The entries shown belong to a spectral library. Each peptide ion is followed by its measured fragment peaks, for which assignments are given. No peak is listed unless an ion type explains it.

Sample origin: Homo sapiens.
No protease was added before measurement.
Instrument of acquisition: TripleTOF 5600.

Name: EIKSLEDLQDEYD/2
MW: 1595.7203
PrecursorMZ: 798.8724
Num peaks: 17
136.074 999 Imm-Y
215.138 262 a2
297.110 526 y2
353.223 192 b3-H2O
357.180 135 int(DLQ)
553.341 150 b5-H2O
571.339 119 b5
700.414 160 b6
815.419 339 b7
910.474 156 b8-H2O
928.517 175 b8
1038.533 129 b9-H2O
1153.560 180 b10-H2O
1171.576 153 b10
1282.615 159 b11-H2O
1300.624 160 b11
1354.613 122 y11
Confidence: 99%

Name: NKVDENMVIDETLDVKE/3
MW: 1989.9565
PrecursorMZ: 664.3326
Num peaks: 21
276.156 350 y2
346.129 184 int(DET)
359.126 186 int(DEN)
375.231 190 y3
459.217 202 int(IDET)
490.249 392 y4
683.306 228 b6-NH3
687.342 240 y6-NH3
700.326 474 b6
704.398 224 y6
803.378 181 a7
813.343 182 b7-H2O
831.370 999 b7
833.439 174 y7
930.438 937 b8
930.463 560 y16-NH3++
948.444 426 y8
1043.517 396 b9
1061.527 939 y9
1160.636 253 y10
1697.858 216 b15-H2O
Confidence: 98%

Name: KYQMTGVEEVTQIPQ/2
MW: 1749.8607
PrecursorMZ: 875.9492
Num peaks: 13
147.073 221 y1
227.104 83 y2-NH3
244.126 999 y2
420.232 80 b3
551.277 105 b4
808.399 70 b7
937.446 97 b8
1066.495 94 b9
1137.572 91 a10
1165.552 116 b10
1248.594 71 b11-H2O
1394.662 87 b12
1489.713 93 b13-H2O
Confidence: 99%